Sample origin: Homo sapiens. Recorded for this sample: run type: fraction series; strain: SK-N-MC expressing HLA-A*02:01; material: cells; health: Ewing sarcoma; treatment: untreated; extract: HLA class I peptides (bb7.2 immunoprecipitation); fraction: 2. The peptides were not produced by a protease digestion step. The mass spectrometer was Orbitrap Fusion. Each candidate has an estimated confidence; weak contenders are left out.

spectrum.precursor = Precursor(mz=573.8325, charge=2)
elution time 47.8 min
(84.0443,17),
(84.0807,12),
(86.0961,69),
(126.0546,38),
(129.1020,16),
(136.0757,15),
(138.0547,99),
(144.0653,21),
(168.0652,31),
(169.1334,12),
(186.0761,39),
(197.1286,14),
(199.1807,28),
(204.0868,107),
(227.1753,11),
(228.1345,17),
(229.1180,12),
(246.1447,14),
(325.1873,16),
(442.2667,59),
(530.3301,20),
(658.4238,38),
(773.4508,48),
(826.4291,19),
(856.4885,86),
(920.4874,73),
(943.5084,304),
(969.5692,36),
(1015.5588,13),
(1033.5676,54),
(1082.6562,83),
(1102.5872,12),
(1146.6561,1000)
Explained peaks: 530.3301: y4 | 658.4238: y5 +K | 773.4508: y6 +D | 920.4874: y7 +M(ox) | 1033.5676: y8 +L | 227.1753: b2 +IL | 1015.5588: b8 | 856.4885: y7-CH4SO | 969.5692: y8-CH4SO | 199.1807: a2 | 1146.6561: precursor | 84.0443: immonium E-H2O | 84.0807: immonium K-NH3 | 86.0961: immonium L/I
Possible identities:
1) ILM(ox)DKERLL (prob. 90%)
PTMs: oxidation on M3; Chemical formula: C50H91N13O15S; Calculated mass: 1145.6478 Da; Mass error: +2.3 ppm; Bond coverage: 6 of 8; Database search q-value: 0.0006; Protein's organism: Homo sapiens; Residues whose order the peaks leave open: E6-L8